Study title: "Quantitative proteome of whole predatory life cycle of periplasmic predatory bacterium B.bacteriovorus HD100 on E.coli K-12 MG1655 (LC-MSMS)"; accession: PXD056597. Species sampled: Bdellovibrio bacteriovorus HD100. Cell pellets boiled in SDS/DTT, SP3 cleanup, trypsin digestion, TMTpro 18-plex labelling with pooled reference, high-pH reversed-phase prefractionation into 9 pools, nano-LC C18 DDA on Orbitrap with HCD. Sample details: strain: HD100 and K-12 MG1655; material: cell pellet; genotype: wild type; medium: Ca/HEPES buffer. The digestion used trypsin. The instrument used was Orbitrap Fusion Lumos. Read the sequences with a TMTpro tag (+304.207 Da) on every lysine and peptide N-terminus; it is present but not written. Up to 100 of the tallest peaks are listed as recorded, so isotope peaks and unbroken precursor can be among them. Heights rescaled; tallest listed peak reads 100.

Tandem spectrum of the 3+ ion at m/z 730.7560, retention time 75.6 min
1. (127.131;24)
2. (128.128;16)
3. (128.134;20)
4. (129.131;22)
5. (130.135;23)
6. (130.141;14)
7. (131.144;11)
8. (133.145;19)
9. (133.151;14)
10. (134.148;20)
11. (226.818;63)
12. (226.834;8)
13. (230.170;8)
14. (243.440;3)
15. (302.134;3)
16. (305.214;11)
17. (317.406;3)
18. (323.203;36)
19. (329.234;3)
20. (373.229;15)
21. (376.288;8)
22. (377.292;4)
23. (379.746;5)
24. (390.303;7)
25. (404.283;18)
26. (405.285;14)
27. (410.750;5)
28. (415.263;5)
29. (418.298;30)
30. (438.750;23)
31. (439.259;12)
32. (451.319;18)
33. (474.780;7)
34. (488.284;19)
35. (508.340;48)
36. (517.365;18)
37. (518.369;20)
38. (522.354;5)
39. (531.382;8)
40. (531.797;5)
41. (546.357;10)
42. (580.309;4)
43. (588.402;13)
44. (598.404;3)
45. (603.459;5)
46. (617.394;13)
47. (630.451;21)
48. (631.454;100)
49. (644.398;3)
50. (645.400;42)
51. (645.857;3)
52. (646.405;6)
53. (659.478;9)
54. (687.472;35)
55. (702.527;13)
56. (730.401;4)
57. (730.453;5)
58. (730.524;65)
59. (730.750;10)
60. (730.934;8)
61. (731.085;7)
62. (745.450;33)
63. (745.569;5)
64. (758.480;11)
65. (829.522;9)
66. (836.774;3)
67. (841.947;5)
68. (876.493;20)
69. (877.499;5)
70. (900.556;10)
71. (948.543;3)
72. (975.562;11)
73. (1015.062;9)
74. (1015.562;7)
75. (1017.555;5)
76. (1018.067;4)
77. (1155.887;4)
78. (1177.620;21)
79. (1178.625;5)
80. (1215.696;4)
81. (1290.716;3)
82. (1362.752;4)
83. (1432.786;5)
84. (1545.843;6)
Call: IQAQMVSDIAAIHGK [high]
Elemental formula: C84[13C]14H166N22[15N]4O27S; Theoretical neutral mass: 2189.2488 Da; Intensity explained: 48%; Backbone bonds with an ion: 13 of 14; From protein: Uncharacterized protein (Bd2649, Q6MJW7); Residues: 77-91; Species: Bdellovibrio bacteriovorus; Residues the ladder does not order: S7-D8
What each peak is: 127.131 [tag reporter] | 128.128 [tag reporter] | 128.134 [tag reporter] | 129.131 [tag reporter] | 130.135 [tag reporter] | 130.141 [tag reporter] | 131.144 [tag reporter] | 133.145 [tag reporter] | 133.151 [tag reporter] | 134.148 [tag reporter] | 302.134 [int(VSD)] | 305.214 [tag ion] | 323.203 [y3++] | 379.746 [y4++] | 390.303 [a1] | 415.263 [y5++] | 418.298 [b1] | 451.319 [y1] | 508.340 [y2] | 518.369 [a2] | 546.357 [b2] | 617.394 [b3] | 645.400 [y3] | 646.405 [y3 isotope] | 745.450 [b4] | 758.480 [y4] | 829.522 [y5] | 876.493 [b5] | 877.499 [b5 isotope] | 900.556 [y6] | 975.562 [b6] | 1177.620 [b8] | 1178.625 [b8 isotope] | 1215.696 [y9] | 1290.716 [b9] | 1432.786 [b11]